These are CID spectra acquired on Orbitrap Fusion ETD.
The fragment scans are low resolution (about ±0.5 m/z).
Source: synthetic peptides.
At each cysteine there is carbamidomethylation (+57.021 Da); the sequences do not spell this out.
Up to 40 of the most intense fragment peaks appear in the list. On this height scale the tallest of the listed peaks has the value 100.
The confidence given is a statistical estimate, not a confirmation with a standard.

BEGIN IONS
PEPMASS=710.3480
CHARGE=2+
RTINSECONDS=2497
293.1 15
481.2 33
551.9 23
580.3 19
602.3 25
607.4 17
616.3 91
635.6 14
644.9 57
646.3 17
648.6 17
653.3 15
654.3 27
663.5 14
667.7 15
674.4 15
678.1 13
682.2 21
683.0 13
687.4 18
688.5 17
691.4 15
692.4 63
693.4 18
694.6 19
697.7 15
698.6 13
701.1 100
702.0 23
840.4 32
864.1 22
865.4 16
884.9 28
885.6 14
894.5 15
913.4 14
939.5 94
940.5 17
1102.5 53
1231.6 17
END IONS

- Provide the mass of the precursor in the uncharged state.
  It comes to 1418.681 Da, via (m/z − 1.00728) × 2.

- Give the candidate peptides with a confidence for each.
  - ALGHGAFGEVYEGL	0.99

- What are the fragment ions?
  m/z 701.1: precursor-H2O++
m/z 939.5: b10
m/z 616.3: b12++
m/z 644.9: b13++
m/z 1102.5: b11
m/z 481.2: y4
m/z 840.4: b9
m/z 654.3: b7
m/z 551.9: b11++
m/z 580.3: y5
m/z 1231.6: b12
m/z 940.5: b10 isotope
m/z 691.4: y6-H2O
m/z 913.4: y8

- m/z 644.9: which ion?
  Identity of m/z 644.9: b13++ - the first 13 residues (ALGHGAFGEVYEG), charge 2+.

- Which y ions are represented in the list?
  y4, y5 and y8.

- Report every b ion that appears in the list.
  b7, b9, b10, b11, b12 and b13.